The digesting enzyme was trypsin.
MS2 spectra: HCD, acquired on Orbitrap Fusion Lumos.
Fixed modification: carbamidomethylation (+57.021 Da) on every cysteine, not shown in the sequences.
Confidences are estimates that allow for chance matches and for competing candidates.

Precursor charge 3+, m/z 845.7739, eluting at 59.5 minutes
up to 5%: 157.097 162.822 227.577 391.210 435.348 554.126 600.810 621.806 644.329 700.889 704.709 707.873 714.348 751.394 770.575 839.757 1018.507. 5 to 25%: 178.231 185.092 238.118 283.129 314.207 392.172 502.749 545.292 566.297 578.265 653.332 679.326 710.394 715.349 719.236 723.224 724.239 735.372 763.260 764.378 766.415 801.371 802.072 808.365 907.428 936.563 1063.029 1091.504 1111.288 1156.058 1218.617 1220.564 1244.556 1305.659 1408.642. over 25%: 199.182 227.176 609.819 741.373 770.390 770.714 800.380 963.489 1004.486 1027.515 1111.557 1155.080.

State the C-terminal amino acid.
Arginine, written R.

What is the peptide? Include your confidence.
LLSPAQGRLPGPQESPVETSVCGR
Probability correct: 99%

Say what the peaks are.
157.097 [SP-CO internal] | 185.092 [SP internal] | 199.182 [a2] | 227.176 [b2] | 314.207 [b3] | 392.172 [y3] | 502.749 [y9^2] | 578.265 [y5] | 679.326 [y6] | 741.373 [y21^3] | 766.415 [b15^2] | 800.380 [y15^2] | 808.365 [y7] | 839.757 [precursor-H2O^3] | 907.428 [y8] | 936.563 [b9] | 963.489 [y18^2] | 1004.486 [y9] | 1018.507 [y19-H2O^2] | 1027.515 [y19^2] | 1063.029 [y20^2] | 1091.504 [y10] | 1111.557 [y21^2] | 1155.080 [y22^2] | 1220.564 [y11]